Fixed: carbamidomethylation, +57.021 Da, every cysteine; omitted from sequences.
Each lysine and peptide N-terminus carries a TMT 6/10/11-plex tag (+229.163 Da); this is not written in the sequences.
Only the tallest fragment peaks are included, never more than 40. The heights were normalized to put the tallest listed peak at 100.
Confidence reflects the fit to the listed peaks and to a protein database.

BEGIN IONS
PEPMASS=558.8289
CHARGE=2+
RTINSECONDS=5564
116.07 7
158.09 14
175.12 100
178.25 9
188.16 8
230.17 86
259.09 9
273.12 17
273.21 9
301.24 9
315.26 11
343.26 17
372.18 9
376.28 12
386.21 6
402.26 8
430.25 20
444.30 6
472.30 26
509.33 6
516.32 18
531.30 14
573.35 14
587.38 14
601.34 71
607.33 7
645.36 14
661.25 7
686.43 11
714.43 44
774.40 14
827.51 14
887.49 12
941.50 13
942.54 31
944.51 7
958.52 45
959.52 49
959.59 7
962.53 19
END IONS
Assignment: LEELLDR, high
PTMs: only the fixed ones | Elemental formula: C46[13C]4H86N11[15N]O16 | Calculated mass: 1115.6389 Da | Mass error: +3.9 ppm | Explained intensity: 65% | Backbone bonds with an ion: 6 of 6 | Protein's organism: Desulfitobacterium hafniense | Order taken from the database: none
Matched peaks:
175.12	y1
230.17	cleaved tag
601.34	b3
714.43	b4
942.54	b6
472.30	b2
516.32	y4
273.12	y2-NH3
343.26	b1
573.35	a3
645.36	y5
774.40	y6
827.51	b5
158.09	y1-NH3
686.43	a4
315.26	a1
372.18	internal EEL
259.09	internal EE
386.21	y3-NH3
444.30	a2

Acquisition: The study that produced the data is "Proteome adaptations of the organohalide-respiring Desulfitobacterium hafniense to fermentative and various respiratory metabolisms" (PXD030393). Organism of origin: Desulfitobacterium hafniense DCB-2. Sample conditions: strain: DCB-2; material: cells; extract: OFF-Gel peptide fraction; fraction: 01. Cleavage enzyme: trypsin. MS instrument: Orbitrap Fusion Lumos | fragmentation: HCD.